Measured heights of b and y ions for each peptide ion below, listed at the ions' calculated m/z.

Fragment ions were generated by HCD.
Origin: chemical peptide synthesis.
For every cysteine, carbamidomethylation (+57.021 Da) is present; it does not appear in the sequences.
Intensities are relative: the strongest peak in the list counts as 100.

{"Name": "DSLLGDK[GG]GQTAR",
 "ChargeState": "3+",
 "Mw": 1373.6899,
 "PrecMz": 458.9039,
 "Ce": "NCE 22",
 "MZ": [175.119, 203.066, 246.156, 316.150, 347.204, 387.714, 429.234, 445.228, 473.739, 475.262, 530.281, 532.284, 586.823, 601.283, 630.339, 774.422, 946.470],
 "rel_int": [2, 12, 2, 18, 10, 10, 7, 10, 83, 4, 100, 15, 37, 1, 2, 1, 3],
 "assignment": ["y1", "b2", "y2", "b3", "y3", "y6²⁺", "b4", "y7²⁺", "y8²⁺", "y4", "y9²⁺", "y5", "y10²⁺", "b6", "y11²⁺", "y6", "y8"]}

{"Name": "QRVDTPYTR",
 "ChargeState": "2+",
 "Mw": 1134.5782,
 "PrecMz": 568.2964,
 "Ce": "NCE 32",
 "MZ": [175.119, 268.645, 276.167, 285.167, 300.659, 349.185, 384.235, 439.230, 481.241, 499.262, 504.267, 536.283, 600.310, 637.330, 752.357, 851.426, 860.426, 961.474],
 "rel_int": [41, 1, 5, 11, 1, 5, 2, 4, 11, 89, 5, 34, 23, 100, 20, 27, 21, 11],
 "assignment": ["y1", "y4²⁺", "y2", "b2", "b5²⁺", "b6²⁺", "b3", "y3", "b8²⁺", "b4", "y8²⁺", "y4", "b5", "y5", "y6", "y7", "b7", "b8"]}

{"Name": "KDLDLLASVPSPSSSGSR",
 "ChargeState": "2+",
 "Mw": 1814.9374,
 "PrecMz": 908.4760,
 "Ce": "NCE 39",
 "MZ": [175.119, 244.129, 262.151, 319.172, 357.213, 406.204, 472.240, 493.237, 570.319, 585.324, 677.321, 698.408, 764.353, 769.445, 856.477, 861.406, 960.474, 1047.506, 1118.544, 1231.628, 1344.712, 1459.739],
 "rel_int": [24, 25, 2, 5, 26, 5, 23, 5, 2, 15, 15, 6, 6, 2, 2, 100, 17, 34, 48, 21, 8, 2],
 "assignment": ["y1", "b2", "y2", "y3", "b3", "y4", "b4", "y5", "b11²⁺", "b5", "y7", "b6", "y8", "b7", "b8", "y9", "y10", "y11", "y12", "y13", "y14", "y15"]}

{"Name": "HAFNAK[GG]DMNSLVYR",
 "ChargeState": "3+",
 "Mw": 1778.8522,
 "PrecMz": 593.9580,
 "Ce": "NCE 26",
 "MZ": [175.119, 209.103, 338.182, 356.172, 392.198, 437.251, 449.712, 470.215, 515.232, 541.252, 550.335, 572.254, 615.770, 620.311, 637.367, 655.830, 712.851, 751.410, 783.390, 786.385, 821.904, 882.450, 898.417, 997.477, 1029.457],
 "rel_int": [17, 37, 34, 24, 20, 52, 33, 21, 26, 37, 20, 13, 8, 12, 98, 14, 11, 100, 14, 20, 7, 58, 17, 92, 7],
 "assignment": ["y1", "b2", "y2", "b3", "b6²⁺", "y3", "b7²⁺", "b4", "b8²⁺", "b5", "y4", "b9²⁺", "b10²⁺", "y9²⁺", "y5", "y10²⁺", "y11²⁺", "y6", "b6", "y12²⁺", "y13²⁺", "y7", "b7", "y8", "b8"]}

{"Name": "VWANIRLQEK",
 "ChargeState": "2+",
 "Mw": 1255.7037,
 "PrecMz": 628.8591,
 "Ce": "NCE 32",
 "MZ": [147.113, 286.155, 486.285, 579.325, 673.399, 786.483, 900.526, 971.563, 981.563, 1110.605, 1157.643],
 "rel_int": [16, 26, 11, 53, 11, 5, 26, 100, 11, 11, 11],
 "assignment": ["y1", "b2", "y8²⁺", "y9²⁺", "y5", "y6", "y7", "y8", "b8", "b9", "y9"]}

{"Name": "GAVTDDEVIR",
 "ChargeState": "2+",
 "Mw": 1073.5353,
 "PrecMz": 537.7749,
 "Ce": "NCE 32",
 "MZ": [129.066, 175.119, 228.134, 288.203, 329.182, 387.271, 424.211, 516.314, 631.341, 746.368, 847.416, 946.484],
 "rel_int": [5, 8, 9, 4, 4, 5, 3, 11, 19, 36, 100, 9],
 "assignment": ["b2", "y1", "b3", "y2", "b4", "y3", "y7²⁺", "y4", "y5", "y6", "y7", "y8"]}

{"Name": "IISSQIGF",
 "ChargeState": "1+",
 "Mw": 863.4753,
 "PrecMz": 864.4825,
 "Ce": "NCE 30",
 "MZ": [166.086, 223.108, 227.175, 314.207, 336.192, 401.239, 464.250, 529.298, 642.382],
 "rel_int": [18, 20, 80, 30, 16, 13, 9, 100, 28],
 "assignment": ["y1", "y2", "b2", "b3", "y3", "b4", "y4", "b5", "b6"]}

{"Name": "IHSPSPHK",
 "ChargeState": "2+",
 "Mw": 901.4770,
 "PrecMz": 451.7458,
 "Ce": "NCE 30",
 "MZ": [147.113, 251.150, 284.172, 338.182, 378.693, 381.224, 395.204, 468.257, 522.267, 565.309, 652.341, 756.379, 789.400],
 "rel_int": [20, 100, 11, 22, 5, 36, 44, 9, 3, 34, 97, 5, 4],
 "assignment": ["y1", "b2", "y2", "b3", "b7²⁺", "y3", "y7²⁺", "y4", "b5", "y5", "y6", "b7", "y7"]}

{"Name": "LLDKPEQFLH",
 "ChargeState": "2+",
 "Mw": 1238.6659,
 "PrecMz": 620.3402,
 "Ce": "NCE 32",
 "MZ": [156.077, 227.175, 269.161, 342.202, 385.695, 449.743, 507.256, 563.798, 673.330, 770.383, 824.451, 898.478, 971.520, 1013.505, 1084.604],
 "rel_int": [100, 15, 11, 8, 5, 12, 7, 13, 6, 82, 6, 5, 16, 21, 7],
 "assignment": ["y1", "b2", "y2", "b3", "y6²⁺", "y7²⁺", "y8²⁺", "y9²⁺", "y5", "y6", "b7", "y7", "b8", "y8", "b9"]}

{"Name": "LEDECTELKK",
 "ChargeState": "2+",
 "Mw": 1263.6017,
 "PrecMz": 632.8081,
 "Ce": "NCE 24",
 "MZ": [147.113, 243.134, 275.208, 358.161, 388.292, 454.231, 487.203, 511.745, 517.334, 576.266, 618.382, 647.234, 748.282, 778.413, 877.324, 907.455, 990.408, 1022.482, 1118.503, 1151.525],
 "rel_int": [15, 59, 12, 22, 12, 4, 8, 74, 4, 41, 9, 3, 4, 23, 9, 25, 12, 100, 5, 11],
 "assignment": ["y1", "b2", "y2", "b3", "y3", "y7²⁺", "b4", "y8²⁺", "y4", "y9²⁺", "y5", "b5", "b6", "y6", "b7", "y7", "b8", "y8", "b9", "y9"]}

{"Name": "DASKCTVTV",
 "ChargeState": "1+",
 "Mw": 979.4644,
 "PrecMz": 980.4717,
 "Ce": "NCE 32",
 "MZ": [187.071, 219.134, 274.103, 402.198, 562.229, 579.281, 663.277, 707.376, 762.345, 794.408, 863.393, 865.445],
 "rel_int": [15, 6, 15, 27, 100, 6, 61, 18, 54, 9, 16, 5],
 "assignment": ["b2", "y2", "b3", "b4", "b5", "y5", "b6", "y6", "b7", "y7", "b8", "y8"]}